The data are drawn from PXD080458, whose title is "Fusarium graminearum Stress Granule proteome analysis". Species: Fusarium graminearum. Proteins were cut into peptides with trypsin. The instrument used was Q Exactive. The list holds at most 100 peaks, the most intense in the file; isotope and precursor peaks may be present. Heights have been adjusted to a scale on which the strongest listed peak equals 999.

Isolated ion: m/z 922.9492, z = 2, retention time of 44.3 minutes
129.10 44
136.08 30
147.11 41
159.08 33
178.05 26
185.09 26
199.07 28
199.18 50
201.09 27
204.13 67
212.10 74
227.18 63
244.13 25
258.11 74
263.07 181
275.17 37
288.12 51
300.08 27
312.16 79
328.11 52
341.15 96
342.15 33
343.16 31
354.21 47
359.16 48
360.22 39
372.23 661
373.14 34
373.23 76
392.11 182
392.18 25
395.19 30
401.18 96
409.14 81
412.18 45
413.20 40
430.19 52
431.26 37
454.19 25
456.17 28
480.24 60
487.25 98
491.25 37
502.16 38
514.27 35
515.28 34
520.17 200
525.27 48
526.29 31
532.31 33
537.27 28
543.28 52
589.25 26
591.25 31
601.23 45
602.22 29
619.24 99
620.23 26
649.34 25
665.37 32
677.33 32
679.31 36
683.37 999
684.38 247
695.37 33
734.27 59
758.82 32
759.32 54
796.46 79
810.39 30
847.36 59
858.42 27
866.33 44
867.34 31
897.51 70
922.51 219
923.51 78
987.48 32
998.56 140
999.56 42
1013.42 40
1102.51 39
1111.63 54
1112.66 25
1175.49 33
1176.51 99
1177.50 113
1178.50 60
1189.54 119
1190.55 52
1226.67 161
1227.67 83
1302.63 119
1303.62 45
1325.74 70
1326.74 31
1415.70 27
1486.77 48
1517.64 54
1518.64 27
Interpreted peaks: 147.11 (y1+ +K); 204.13 (y2+ +G); 275.17 (y3+ +A); 372.23 (y4+ +P); 487.25 (y5+ +D); 683.37 (y7+ +PV); 796.46 (y8+ +I); 897.51 (y9+ +T); 998.56 (y10+ +T); 1111.63 (y11+ +L); 1226.67 (y12+ +D); 1325.74 (y13+ +V); 263.07 (b2+ +M[+15.9949]D); 392.11 (b3+ +E); 520.17 (b4+ +Q); 619.24 (b5+ +V); 734.27 (b6+ +D); 847.36 (b7+ +L); 129.10 (y1-H2O+); 354.21 (y4-H2O+); 665.37 (y7-H2O+); 199.07 (b2-CH4SO+); 328.11 (b3-CH4SO+); 456.17 (b4-CH4SO+); 502.16 (b4-H2O+); 601.23 (b5-H2O+); 602.22 (b5-NH3+); 591.25 (a5+); 258.11 (internal-EQ); 312.16 (internal-PVD); 341.15 (internal-DPAG); 373.14 (internal-DEQ); 480.24 (internal-PVDPA); 537.27 (internal-PVDPAG); 342.15 (internal-DPAG isotope); 373.23 (y4+ isotope); 684.38 (y7+ isotope); 999.56 (y10+ isotope); 1227.67 (y12+ isotope); 1326.74 (y13+ isotope)
Proposed peptide: M[+15.9949]DEQVDLTTIPVDPAGK
Chance of being right: 99%
Chemical formula: C78H129N19O30S
Explained intensity: 61%
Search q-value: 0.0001
Source protein: Uncharacterized protein (FUG_LOCUS431643, A0A2H3FS21)
Organism: Gibberella zeae